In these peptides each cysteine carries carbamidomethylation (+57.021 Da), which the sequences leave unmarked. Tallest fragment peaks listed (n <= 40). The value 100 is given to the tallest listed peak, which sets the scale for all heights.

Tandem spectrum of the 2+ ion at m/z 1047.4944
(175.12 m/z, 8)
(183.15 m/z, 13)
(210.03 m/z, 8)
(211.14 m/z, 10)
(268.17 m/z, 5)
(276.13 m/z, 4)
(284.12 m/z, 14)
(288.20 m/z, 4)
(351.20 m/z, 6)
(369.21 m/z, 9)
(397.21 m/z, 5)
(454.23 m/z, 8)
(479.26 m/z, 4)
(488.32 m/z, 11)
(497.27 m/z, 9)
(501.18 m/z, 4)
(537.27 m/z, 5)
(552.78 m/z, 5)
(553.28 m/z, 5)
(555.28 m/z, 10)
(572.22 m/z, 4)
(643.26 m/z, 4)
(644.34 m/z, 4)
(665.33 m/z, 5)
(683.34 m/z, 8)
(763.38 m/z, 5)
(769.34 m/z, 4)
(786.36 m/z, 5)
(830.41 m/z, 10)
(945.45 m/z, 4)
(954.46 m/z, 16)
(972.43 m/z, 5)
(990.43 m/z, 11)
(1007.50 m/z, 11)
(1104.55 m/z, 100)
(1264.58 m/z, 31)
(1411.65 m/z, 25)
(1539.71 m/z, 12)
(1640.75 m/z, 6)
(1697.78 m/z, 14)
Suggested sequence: ADPLGTQFCPPFCDTVIR
Conf.: near certain
PTMs: only the fixed ones
Formula: C92H140N24O28S2
Intensity explained: 91%
Bonds covered: 13 of 17
From protein: alpha-L-fucosidase (PLOB_00014814, A0ABN8NJZ6)
Organism: Porites lobata
Residues the ladder does not order: A1-D2, P11-F12, C13-D14, T15-V16
Explained peaks:
175.12 → y1
288.20 → y2
488.32 → y4
763.38 → y6
1007.50 → y8
1104.55 → y9
552.78 → y9++
1264.58 → y10
1411.65 → y11
1539.71 → y12
1640.75 → y13
1697.78 → y14
954.46 → y16++
284.12 → b3
397.21 → b4
454.23 → b5
555.28 → b6
683.34 → b7
830.41 → b8
990.43 → b9
945.45 → y16-H2O++
537.27 → b6-H2O
665.33 → b7-H2O
972.43 → b9-H2O
369.21 → a4
183.15 → int. PL-CO
211.14 → int. PL
268.17 → int. PLG
276.13 → int. QF
497.27 → int. PLGTQ
644.34 → int. PLGTQF
553.28 → y9++ M+1

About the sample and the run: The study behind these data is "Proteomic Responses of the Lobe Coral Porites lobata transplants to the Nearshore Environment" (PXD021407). The sample material stems from Porites lobata. Sample details: material: coral fragment; extract: host S9 post-mitochondrial protein fraction, tryptic digest. The peptides come from proteins digested with trypsin. MS/MS on Q Exactive, fragmentation by HCD.